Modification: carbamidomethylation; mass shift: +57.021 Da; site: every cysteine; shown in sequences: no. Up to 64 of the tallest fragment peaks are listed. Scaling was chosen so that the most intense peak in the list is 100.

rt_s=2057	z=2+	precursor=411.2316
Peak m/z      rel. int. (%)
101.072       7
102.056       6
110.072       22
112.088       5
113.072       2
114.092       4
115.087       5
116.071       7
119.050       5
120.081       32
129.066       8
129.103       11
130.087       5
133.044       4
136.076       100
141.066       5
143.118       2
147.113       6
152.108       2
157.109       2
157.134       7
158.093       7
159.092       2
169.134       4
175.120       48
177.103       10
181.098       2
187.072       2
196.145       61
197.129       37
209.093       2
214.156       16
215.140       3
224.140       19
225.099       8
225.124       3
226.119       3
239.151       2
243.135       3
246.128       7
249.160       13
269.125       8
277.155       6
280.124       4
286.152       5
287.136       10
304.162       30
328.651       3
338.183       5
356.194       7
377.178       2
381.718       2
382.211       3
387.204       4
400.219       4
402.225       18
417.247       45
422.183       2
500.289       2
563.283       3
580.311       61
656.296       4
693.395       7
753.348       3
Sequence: AGLYLER
Chance of being right: 0.65
Alternative assignments: AGLYELR, probability 0.10
The order of two neighbouring residues is in doubt.
Fragment annotation (first sequence): a2+ (101.072), imm E (102.056), imm R-NH3 (112.088), b2+ (129.066), imm Y (136.076), y1-H2O+ (157.109), y1-NH3+ (158.093), y1+ (175.120), a3+ (214.156), int. LE-CO (215.140), b3-H2O+ (224.140), int. LE-H2O (225.124), int. LE (243.135), int. LY-CO (249.160), int. LY (277.155), y2-H2O+ (286.152), y2-NH3+ (287.136), y2+ (304.162), b4-H2O+ (387.204), y3-NH3+ (400.219), precursor-H2O++ (402.225), y3+ (417.247), b5-H2O+ (500.289), y4-NH3+ (563.283), y4+ (580.311), y5+ (693.395)

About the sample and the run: Species: Equus caballus. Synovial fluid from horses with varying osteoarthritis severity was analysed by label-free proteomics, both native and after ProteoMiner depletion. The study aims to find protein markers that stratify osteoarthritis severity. Conditions of this sample: material: synovial fluid; extract: ProteoMiner depleted. Protein digestion was performed with trypsin. The experiment used Q Exactive as its mass spectrometer.